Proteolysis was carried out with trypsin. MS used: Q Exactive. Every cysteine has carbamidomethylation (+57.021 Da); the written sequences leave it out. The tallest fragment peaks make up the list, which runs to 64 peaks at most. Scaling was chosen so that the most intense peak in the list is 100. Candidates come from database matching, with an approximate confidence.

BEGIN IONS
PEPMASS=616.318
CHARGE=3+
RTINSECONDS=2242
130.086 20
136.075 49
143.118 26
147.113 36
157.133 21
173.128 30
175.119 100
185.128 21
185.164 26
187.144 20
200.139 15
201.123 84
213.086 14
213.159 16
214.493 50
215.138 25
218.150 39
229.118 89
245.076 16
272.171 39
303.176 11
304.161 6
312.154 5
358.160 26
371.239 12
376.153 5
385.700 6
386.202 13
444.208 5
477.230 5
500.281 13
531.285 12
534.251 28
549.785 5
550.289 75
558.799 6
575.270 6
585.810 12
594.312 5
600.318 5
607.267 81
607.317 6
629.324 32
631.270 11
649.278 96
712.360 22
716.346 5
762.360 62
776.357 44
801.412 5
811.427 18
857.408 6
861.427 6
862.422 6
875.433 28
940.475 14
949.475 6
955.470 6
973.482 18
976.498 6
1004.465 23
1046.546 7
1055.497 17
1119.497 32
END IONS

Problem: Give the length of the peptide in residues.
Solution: It contains 18 residues.

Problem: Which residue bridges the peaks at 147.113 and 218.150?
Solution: It works out to 71.037, which fits alanine (A) (residue mass 71.037).

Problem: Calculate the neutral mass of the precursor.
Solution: Computed: 1845.932 Da. Method: (m/z − 1.00728) × 3.

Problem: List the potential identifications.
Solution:
  VEVAKENTTIIDGSGDAK | 0.99

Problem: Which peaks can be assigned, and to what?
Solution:
  130.086 y1-NH3
  147.113 y1
  200.139 y2-H2O
  201.123 a2
  218.150 y2
  229.118 b2
  477.230 y5
  534.251 y6
  631.270 y7-H2O
  649.278 y7
  716.346 y14-NH3++
  762.360 y8
  955.470 b9-NH3
  976.498 y10

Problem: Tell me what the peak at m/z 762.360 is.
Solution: The ion y8 accounts for m/z 762.360: the last 8 residues (IDGSGDAK), charge 1+.

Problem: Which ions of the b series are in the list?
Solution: b2.

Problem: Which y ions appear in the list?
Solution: y1, y2, y5, y6, y7, y8 and y10.

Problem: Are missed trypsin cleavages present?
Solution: It contains 1, located after K5.